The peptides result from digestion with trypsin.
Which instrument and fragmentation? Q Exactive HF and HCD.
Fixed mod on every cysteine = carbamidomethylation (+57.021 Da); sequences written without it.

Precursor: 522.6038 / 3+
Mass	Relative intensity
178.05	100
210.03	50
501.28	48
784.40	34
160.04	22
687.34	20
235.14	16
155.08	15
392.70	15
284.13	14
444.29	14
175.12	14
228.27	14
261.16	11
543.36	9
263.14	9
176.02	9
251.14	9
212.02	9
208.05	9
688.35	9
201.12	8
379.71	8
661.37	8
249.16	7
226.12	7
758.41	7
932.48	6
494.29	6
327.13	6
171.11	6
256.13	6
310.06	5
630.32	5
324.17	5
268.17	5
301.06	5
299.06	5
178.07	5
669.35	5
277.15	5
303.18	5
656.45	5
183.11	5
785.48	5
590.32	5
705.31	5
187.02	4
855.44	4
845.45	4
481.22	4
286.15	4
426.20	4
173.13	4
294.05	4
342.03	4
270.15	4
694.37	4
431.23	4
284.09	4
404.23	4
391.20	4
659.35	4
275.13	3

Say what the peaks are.
175.12 (y1) | 303.18 (y2) | 404.23 (y3) | 501.28 (y4) | 251.14 (y4²⁺) | 630.32 (y5) | 687.34 (y6) | 784.40 (y7) | 392.70 (y7²⁺) | 855.44 (y8) | 263.14 (b2) | 426.20 (b3) | 286.15 (y2-NH3) | 235.14 (a2) | 226.12 (internal APG) | 270.15 (internal TAP) | 284.13 (internal PGE)

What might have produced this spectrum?
#1 VYYLATAPGEPTQR | very strong

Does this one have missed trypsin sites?
No site was missed.